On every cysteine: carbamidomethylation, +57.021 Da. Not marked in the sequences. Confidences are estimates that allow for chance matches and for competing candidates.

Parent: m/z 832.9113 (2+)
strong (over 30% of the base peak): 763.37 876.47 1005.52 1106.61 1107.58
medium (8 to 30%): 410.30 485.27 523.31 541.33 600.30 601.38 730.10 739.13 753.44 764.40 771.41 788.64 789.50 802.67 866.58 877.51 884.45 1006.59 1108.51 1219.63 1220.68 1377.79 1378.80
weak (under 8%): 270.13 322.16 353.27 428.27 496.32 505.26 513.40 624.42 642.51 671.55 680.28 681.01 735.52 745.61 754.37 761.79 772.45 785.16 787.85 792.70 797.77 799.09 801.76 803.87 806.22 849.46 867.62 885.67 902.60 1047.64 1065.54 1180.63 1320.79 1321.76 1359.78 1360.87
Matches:
- STVGTITEIYDYFR: 99%
Mods: none
Molecular formula: C76H113N17O25
Explained intensity: 76%
Bonds covered: 11 of 13
Protein's organism: Mesomycoplasma hyopneumoniae
Precursor neutral mass: 1663.808 Da
Annotated peaks: 322.16 y2, 485.27 y3, 600.30 y4, 763.37 y5, 876.47 y6, 1005.52 y7, 1106.61 y8, 1219.63 y9, 1320.79 y10, 1377.79 y11, 739.13 y12 2+, 902.60 b9, 1065.54 b10, 1180.63 b11, 1359.78 y11-H2O, 730.10 y12-H2O 2+, 270.13 b3-H2O, 428.27 b5-H2O, 541.33 b6-H2O, 642.51 b7-H2O, 771.41 b8-H2O, 884.45 b9-H2O, 1047.64 b10-H2O, 601.38 y4 M+1, 764.40 y5 M+1, 877.51 y6 M+1, 1006.59 y7 M+1, 1107.58 y8 M+1, 1220.68 y9 M+1, 1321.76 y10 M+1, 1360.87 y11-H2O M+1, 1378.80 y11 M+1

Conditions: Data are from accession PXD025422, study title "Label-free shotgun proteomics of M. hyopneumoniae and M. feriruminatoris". Species listed for the study: Mesomycoplasma hyopneumoniae 232 and Mycoplasma feriruminatoris. Experimental condition: strain: 232; material: cells; medium: Hayflick medium without glucose with 0.5% sodium pyruvate; time: 48 h growth. The protein sample was treated with trypsin for digestion. MS instrument: LTQ Orbitrap Velos | fragmentation: CID. Fragments were measured at unit resolution, so match them within 0.5 m/z.